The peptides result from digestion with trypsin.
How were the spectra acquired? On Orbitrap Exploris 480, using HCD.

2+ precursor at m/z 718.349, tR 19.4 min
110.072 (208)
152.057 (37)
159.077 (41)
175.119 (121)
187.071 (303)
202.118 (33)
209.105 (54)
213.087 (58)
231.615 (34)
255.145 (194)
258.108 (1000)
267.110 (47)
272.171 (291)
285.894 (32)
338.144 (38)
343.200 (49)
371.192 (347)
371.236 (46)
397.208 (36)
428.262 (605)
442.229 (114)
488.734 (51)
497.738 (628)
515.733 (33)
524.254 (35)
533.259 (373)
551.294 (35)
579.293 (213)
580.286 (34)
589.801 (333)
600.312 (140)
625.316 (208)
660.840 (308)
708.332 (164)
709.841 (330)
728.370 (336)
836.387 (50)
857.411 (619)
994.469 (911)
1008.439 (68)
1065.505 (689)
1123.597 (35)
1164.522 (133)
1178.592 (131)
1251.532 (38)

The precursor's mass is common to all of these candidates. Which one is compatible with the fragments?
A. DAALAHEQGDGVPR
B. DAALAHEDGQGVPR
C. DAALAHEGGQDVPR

It's A: DAALAHEQGDGVPR. Count the b and y ions that match: 24 for A, 22 for B and 20 for C.

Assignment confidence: 99%
Ions assigned: y1+ (175.119) | y2+ (272.171) | y3+ (371.236) | y4+ (428.262) | y6+ (600.312) | y7+ (728.370) | y8+ (857.411) | y9+ (994.469) | y9++ (497.738) | y10+ (1065.505) | y10++ (533.259) | y11+ (1178.592) | y11++ (589.801) | y12++ (625.316) | y13++ (660.840) | b2+ (187.071) | b3+ (258.108) | b4+ (371.192) | b5+ (442.229) | b6+ (579.293) | b7+ (708.332) | b8+ (836.387) | b10+ (1008.439) | b12+ (1164.522) | y2-NH3+ (255.145) | y9-H2O++ (488.734) | y10-H2O++ (524.254) | a2+ (159.077) | a4+ (343.200) | a6+ (551.294) | precursor-NH3++ (709.841) | int(AH) (209.105) | int(HE) (267.110) | int(AHE) (338.144) | Imm-H (110.072)